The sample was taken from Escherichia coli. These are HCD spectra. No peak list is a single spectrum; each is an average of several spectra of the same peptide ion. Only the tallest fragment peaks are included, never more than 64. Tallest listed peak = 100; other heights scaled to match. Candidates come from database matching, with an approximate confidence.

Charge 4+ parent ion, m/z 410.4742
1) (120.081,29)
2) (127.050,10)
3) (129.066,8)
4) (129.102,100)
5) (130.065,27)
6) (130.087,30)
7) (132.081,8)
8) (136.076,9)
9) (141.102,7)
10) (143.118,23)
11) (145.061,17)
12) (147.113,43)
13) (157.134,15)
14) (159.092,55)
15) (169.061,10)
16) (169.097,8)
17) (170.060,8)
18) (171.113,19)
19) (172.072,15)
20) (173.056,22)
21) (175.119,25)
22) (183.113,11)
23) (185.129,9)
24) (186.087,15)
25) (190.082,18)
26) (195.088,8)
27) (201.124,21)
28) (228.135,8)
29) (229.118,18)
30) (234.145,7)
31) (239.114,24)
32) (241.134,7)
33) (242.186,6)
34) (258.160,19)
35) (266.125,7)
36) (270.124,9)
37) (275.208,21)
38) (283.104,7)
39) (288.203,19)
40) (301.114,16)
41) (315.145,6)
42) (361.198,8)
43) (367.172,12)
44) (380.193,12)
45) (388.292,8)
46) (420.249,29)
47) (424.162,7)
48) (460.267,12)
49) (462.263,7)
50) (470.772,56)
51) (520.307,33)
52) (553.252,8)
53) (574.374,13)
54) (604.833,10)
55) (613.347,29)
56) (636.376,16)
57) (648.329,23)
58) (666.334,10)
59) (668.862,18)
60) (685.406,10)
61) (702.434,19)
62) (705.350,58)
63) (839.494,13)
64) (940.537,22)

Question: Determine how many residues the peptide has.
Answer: Peptide length = 13 residues.

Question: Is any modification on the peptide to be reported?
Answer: None to report.

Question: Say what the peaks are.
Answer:
mz,ion
129.10,y1-18
130.09,y1-17
147.11,y1
159.09,imm(W)
201.12,a2
229.12,b2
275.21,y2
301.11,int(DGQ)
367.17,int(THQ)
388.29,y3
420.25,y6^2+
462.26,y7-17^2+
470.77,y7^2+
520.31,y8^2+
553.25,int(THQW)
574.37,y4
604.83,y9-17^2+
613.35,y9^2+
668.86,y10-17^2+
685.41,y5-17
702.43,y5
839.49,y6
940.54,y7

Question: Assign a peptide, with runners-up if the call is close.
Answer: {"IDGQWVTHQWLKK": 0.99}

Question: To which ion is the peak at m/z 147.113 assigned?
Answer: Assignment for m/z 147.113: y1, i.e. the last residue (K), charge 1+.

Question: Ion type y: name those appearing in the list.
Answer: y1, y2, y3, y4, y5, y6, y7, y8 and y9.

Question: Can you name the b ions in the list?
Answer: b2.

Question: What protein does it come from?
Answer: 2,3,4,5-tetrahydropyridine-2,6-dicarboxylate N-succinyltransferase (dapD, P0A9D8), residues 49 to 61.